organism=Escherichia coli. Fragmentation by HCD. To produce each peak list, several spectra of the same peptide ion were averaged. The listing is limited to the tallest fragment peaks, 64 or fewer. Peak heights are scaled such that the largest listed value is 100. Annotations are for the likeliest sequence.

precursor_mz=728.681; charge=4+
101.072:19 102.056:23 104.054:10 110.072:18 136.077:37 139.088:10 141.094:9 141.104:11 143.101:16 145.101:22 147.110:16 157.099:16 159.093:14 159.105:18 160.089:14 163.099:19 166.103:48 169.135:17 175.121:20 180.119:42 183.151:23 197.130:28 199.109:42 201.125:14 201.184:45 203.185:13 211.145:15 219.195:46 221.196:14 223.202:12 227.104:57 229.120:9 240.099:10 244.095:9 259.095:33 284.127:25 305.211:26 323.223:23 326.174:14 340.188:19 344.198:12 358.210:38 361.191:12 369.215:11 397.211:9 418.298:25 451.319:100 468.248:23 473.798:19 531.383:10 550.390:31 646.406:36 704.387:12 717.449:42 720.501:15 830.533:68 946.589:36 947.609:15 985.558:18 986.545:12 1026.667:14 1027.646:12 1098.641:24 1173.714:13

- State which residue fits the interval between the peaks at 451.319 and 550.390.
  The residue matching the gap of 99.071 is valine (V), residue mass 99.068.

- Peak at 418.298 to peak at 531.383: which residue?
  The interval measures 113.085 and matches leucine or isoleucine (L/I), residue mass 113.084.

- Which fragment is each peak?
  y1 +K(itraq8) at 451.319, y2 +V at 550.390, y4 +GI at 720.501, y6 +PE at 946.589, y6^2+ at 473.798, b1 +(itraq8)-L at 418.298, b2 +L at 531.383, b3 +D at 646.406, b4 +A at 717.449, b5 +L at 830.533, b7 +PV at 1026.667, b8 +F at 1173.714, y7-H2O at 1027.646, internal PEG at 284.127, internal PEV at 326.174, internal PIE at 340.188, internal PVF at 344.198, internal FPI at 358.210, internal DALP at 397.211, internal PIEQ at 468.248, immonium Q at 101.072, immonium E at 102.056, tag ion at 305.211

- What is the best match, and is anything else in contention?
  (itraq8)-LLDALPVFPIEQPEVPEGIVK(itraq8)
Reliability: very high, 99%
Competing matches: none